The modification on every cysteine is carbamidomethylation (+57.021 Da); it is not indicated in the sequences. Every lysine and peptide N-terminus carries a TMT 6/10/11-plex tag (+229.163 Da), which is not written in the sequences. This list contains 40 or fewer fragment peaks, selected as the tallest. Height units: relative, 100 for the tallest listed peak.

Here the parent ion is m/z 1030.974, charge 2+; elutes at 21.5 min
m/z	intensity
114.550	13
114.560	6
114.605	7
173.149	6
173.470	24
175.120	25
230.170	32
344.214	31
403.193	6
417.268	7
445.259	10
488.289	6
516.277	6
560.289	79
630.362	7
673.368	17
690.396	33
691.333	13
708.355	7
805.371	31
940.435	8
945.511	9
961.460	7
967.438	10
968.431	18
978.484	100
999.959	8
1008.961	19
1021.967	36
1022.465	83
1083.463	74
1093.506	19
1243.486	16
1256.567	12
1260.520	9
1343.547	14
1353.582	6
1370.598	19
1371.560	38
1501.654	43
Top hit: NTDMNYDCQPGTFLR
ID confidence: firm
PTMs: only the fixed ones | Formula: C84[13C]4H134N23[15N]O29S2 | Monoisotopic mass: 2059.9295 Da | Share of listed intensity explained: 84% | Organism: Chlamydomonas reinhardtii | Neutral mass: 2059.933 Da | Order taken from the database: P10-L14
Fragment assignments:
y8+	978.484
p-NH3++	1022.465
b3+	560.289
b7+	1083.463
y12+	1501.654
b9+	1371.560
p-H2O++	1021.967
y6+	690.396
tag ion	230.170
b1+	344.214
b5+	805.371
y1+	175.120
y11+	1370.598
y9+	1093.506
b6+	968.431
y6-NH3+	673.368
b8+	1243.486
a9+	1343.547
b4+	691.333
y10+	1256.567
b2+	445.259
a6+	940.435
a2+	417.268
y8-NH3+	961.460
y11-NH3+	1353.582

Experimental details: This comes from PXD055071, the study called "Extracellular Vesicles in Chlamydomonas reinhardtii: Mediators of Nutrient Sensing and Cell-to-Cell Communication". The sample comes from Chlamydomonas reinhardtii. Experimental condition: material: extracellular vesicles from culture medium. Enzyme: trypsin. Instrument and fragmentation method: Orbitrap Fusion, HCD.